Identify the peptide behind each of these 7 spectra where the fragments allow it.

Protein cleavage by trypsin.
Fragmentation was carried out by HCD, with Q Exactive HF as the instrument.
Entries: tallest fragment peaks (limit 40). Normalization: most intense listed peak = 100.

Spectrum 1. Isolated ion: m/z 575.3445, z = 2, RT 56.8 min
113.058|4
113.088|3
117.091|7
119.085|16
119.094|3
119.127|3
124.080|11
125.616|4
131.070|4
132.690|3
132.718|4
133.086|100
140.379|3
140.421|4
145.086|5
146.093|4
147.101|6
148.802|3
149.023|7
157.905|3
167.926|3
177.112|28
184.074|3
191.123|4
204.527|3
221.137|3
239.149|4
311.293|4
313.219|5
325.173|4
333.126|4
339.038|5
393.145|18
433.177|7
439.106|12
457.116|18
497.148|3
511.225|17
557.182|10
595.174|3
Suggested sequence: no peptide assigned

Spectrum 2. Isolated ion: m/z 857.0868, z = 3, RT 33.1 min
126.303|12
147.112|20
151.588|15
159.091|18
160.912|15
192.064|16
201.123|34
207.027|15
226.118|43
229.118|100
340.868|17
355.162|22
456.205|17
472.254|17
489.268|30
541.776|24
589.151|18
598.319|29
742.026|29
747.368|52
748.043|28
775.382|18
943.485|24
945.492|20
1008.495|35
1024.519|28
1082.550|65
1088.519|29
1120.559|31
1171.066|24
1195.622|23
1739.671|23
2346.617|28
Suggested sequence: VETPQETC[+57.0215]SQTIIHEEVVDQVK
Match probability: 90%
Fragment ions:
126.303|12 "n/a"
147.112|20 "y1"
151.588|15 "n/a"
159.091|18 "n/a"
160.912|15 "n/a"
192.064|16 "n/a"
201.123|34 "a2"
207.027|15 "n/a"
226.118|43 "int(PQ)"
229.118|100 "b2"
340.868|17 "n/a"
355.162|22 "int(PQE)"
456.205|17 "n/a"
472.254|17 "n/a"
489.268|30 "y4"
541.776|24 "y9++"
589.151|18 "n/a"
598.319|29 "y10++"
742.026|29 "n/a"
747.368|52 "y19+++"
748.043|28 "n/a"
775.382|18 "n/a"
943.485|24 "y16++"
945.492|20 "y8"
1008.495|35 "n/a"
1024.519|28 "n/a"
1082.550|65 "y9"
1088.519|29 "n/a"
1120.559|31 "y19++"
1171.066|24 "y20++"
1195.622|23 "y10"
1739.671|23 "n/a"
2346.617|28 "n/a"

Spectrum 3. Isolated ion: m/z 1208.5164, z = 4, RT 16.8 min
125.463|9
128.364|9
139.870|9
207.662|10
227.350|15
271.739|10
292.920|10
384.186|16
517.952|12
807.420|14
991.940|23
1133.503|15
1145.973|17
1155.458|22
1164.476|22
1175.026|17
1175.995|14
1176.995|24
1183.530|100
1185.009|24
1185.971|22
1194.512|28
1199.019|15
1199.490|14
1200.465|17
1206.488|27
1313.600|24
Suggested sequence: none found

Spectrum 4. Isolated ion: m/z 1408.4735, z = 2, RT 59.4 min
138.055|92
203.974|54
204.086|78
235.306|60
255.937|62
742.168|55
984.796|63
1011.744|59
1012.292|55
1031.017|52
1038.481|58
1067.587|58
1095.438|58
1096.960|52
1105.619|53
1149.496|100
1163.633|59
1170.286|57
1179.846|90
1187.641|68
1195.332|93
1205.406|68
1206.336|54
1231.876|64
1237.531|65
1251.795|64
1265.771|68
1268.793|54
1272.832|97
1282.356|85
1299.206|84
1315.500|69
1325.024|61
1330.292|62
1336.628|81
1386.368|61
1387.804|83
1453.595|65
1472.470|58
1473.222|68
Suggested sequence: unassigned

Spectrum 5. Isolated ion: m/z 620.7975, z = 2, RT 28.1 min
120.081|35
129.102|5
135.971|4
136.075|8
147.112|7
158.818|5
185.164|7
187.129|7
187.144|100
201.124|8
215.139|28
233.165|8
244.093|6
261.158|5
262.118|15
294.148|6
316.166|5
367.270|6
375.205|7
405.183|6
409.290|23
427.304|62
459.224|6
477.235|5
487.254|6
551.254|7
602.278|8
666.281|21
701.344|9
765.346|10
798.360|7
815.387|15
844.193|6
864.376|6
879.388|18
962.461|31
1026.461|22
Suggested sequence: TLFNVDEQM[+15.9949]K
Match probability: 99%
Fragment ions:
120.081|35 "imm. F"
129.102|5 "y1-H2O"
135.971|4 "n/a"
136.075|8 "n/a"
147.112|7 "y1"
158.818|5 "n/a"
185.164|7 "n/a"
187.129|7 "n/a"
187.144|100 "a2"
201.124|8 "n/a"
215.139|28 "b2"
233.165|8 "int(LF-CO)"
244.093|6 "n/a"
261.158|5 "int(LF)"
262.118|15 "int(FN)"
294.148|6 "y2"
316.166|5 "n/a"
367.270|6 "n/a"
375.205|7 "int(LFN)"
405.183|6 "y3-NH3"
409.290|23 "n/a"
427.304|62 "n/a"
459.224|6 "b4-NH3"
477.235|5 "n/a"
487.254|6 "y4-CH4SO"
551.254|7 "y4"
602.278|8 "y5-CH4SO"
666.281|21 "y5"
701.344|9 "y6-CH4SO"
765.346|10 "y6"
798.360|7 "n/a"
815.387|15 "y7-CH4SO"
844.193|6 "n/a"
864.376|6 "n/a"
879.388|18 "y7"
962.461|31 "y8-CH4SO"
1026.461|22 "y8"

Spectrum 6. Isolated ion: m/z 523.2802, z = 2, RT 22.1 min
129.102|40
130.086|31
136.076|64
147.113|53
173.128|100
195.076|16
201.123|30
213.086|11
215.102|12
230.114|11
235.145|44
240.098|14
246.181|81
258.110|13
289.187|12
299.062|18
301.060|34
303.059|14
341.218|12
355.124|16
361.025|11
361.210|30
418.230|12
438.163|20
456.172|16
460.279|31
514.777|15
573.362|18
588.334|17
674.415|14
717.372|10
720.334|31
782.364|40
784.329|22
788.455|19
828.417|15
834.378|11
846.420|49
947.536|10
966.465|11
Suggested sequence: QENTIVDVK
Match probability: 99%
Fragment ions:
129.102|40 "y1-H2O"
130.086|31 "y1-NH3"
136.076|64 "n/a"
147.113|53 "y1"
173.128|100 "n/a"
195.076|16 "n/a"
201.123|30 "n/a"
213.086|11 "n/a"
215.102|12 "n/a"
230.114|11 "a2"
235.145|44 "n/a"
240.098|14 "b2-H2O"
246.181|81 "y2"
258.110|13 "b2"
289.187|12 "n/a"
299.062|18 "n/a"
301.060|34 "n/a"
303.059|14 "n/a"
341.218|12 "n/a"
355.124|16 "b3-NH3"
361.025|11 "n/a"
361.210|30 "y3"
418.230|12 "n/a"
438.163|20 "n/a"
456.172|16 "b4-NH3"
460.279|31 "y4"
514.777|15 "n/a"
573.362|18 "y5"
588.334|17 "n/a"
674.415|14 "y6"
717.372|10 "n/a"
720.334|31 "n/a"
782.364|40 "b7-H2O"
784.329|22 "n/a"
788.455|19 "y7"
828.417|15 "n/a"
834.378|11 "n/a"
846.420|49 "n/a"
947.536|10 "n/a"
966.465|11 "n/a"

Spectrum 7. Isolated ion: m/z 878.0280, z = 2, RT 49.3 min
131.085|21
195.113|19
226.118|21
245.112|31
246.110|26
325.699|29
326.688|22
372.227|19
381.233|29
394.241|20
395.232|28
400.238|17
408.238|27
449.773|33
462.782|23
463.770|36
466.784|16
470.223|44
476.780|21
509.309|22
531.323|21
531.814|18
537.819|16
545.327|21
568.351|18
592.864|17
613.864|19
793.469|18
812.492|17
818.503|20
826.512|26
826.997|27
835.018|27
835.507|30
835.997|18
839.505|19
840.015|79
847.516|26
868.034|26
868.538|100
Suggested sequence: no peptide assigned